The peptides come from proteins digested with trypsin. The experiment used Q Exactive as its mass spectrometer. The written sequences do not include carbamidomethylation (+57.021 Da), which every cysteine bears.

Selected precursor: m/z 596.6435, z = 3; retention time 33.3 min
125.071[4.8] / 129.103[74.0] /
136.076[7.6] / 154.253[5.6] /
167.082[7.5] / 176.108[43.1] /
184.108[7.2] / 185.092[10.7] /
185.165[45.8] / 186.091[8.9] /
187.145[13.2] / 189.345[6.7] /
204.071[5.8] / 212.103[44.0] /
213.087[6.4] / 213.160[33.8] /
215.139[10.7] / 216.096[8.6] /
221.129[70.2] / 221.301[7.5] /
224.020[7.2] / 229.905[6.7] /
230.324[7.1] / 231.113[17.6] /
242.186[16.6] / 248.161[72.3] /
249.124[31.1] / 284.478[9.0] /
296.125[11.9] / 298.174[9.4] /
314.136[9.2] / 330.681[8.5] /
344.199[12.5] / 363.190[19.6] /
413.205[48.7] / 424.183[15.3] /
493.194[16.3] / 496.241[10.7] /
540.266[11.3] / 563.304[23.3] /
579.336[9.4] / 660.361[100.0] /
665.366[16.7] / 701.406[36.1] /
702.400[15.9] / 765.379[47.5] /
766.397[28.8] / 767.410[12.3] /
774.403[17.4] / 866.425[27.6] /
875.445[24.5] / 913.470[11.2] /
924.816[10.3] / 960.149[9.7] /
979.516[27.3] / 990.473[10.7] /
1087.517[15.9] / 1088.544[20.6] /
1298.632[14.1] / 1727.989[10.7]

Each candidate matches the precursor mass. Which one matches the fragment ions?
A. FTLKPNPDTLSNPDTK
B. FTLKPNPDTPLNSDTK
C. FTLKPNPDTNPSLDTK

Pick C, FTLKPNPDTNPSLDTK. Matched b and y ions by option: 10 for A, 10 for B and 13 for C.

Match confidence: confident, 99%
Annotation: 248.161 -> y2, 363.190 -> y3, 563.304 -> y5, 660.361 -> y6, 330.681 -> y6++, 774.403 -> y7, 875.445 -> y8, 990.473 -> y9, 1087.517 -> y10, 1298.632 -> y12, 249.124 -> b2, 701.406 -> b6, 913.470 -> b8, 129.103 -> y1-H2O, 231.113 -> b2-H2O, 344.199 -> b3-H2O, 221.129 -> a2, 296.125 -> internal PDT-H2O, 298.174 -> internal PSL, 314.136 -> internal PDT, 413.205 -> internal PSLD, 424.183 -> internal PNPD